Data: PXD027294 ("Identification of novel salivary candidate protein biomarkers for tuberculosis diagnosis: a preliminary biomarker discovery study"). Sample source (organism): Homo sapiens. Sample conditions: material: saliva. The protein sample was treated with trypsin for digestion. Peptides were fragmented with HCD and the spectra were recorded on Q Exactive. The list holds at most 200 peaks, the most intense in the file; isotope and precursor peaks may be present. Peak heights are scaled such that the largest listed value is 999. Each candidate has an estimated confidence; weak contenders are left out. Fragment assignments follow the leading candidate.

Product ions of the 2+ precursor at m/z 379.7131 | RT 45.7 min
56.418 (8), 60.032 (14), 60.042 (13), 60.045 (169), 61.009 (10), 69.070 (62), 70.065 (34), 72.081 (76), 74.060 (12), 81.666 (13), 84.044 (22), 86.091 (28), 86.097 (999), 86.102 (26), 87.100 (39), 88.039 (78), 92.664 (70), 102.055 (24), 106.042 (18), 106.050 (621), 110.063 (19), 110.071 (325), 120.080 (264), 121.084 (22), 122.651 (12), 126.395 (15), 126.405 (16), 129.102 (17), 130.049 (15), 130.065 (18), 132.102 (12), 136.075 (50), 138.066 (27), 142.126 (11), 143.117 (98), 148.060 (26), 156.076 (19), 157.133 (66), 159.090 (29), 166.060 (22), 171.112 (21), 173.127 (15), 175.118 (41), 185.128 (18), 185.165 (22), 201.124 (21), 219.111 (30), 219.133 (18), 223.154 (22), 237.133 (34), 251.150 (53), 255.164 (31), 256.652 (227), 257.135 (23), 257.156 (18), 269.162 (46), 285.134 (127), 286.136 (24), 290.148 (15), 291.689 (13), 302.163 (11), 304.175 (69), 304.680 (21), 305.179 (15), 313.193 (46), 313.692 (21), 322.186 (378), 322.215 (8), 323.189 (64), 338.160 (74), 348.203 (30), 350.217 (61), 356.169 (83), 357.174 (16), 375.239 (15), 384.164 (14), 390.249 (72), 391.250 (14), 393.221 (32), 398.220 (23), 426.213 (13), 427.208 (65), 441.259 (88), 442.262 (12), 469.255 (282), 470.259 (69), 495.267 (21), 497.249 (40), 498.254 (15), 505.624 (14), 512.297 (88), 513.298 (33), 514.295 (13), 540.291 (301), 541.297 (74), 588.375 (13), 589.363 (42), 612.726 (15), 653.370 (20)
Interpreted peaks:
  106.050 y1 +S
  219.133 y2 +I
  185.128 b2 +AL
  322.186 b3 +H
  469.255 b4 +F
  540.291 b5 +A
  653.370 b6 +I
  88.039 y1-18
  201.124 y2-18
  304.175 b3-18
  157.133 a2
  441.259 a4
  512.297 a5
  219.111 internal-FA
  223.154 internal-LH-28
  251.150 internal-LH
  285.134 internal-HF
  356.169 internal-HFA
  398.220 internal-LHF
  60.045 immonium S
  86.097 immonium L/I
  110.071 immonium H
  120.080 immonium F
  87.100 immonium L/I+i
  121.084 immonium F+i
  286.136 internal-HF+i
  305.179 b3-18+i
  323.189 b3+i
  357.174 internal-HFA+i
  442.262 a4+i
  470.259 b4+i
  513.298 a5+i
  541.297 b5+i
Sequences that fit:
  ALHFAIS: fairly high
Precursor error: -0.8 ppm | Bond coverage: 5 of 6 | Measured neutral mass: 757.412 Da